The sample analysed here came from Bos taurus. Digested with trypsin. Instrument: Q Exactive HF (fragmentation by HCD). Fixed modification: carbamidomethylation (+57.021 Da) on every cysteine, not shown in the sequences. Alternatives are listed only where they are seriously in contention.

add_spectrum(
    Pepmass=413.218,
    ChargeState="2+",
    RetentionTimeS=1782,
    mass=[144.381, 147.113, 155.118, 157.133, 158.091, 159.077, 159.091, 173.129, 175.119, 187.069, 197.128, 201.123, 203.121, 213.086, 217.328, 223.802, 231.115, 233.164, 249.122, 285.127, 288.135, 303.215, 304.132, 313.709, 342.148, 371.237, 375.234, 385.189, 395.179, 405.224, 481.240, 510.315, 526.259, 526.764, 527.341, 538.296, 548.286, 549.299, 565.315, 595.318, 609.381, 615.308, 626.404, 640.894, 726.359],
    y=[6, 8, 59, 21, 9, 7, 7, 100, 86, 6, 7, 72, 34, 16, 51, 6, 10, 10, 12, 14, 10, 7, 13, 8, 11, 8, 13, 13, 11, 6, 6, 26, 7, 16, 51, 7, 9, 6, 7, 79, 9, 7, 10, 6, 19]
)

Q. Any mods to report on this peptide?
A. None to report.

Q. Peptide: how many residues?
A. It has 7 residues.

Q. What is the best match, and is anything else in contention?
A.
- VMGYSIR [very high]

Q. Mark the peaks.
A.
158.091,y1-NH3
175.119,y1
203.121,a2
231.115,b2
288.135,b3
375.234,y3
538.296,y4
595.318,y5
726.359,y6

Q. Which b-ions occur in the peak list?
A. b2 and b3.

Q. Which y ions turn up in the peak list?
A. y1, y3, y4, y5 and y6.

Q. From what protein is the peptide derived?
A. Iduronate 2-sulfatase (IDS, A0AAA9SE69), residues 484 to 490.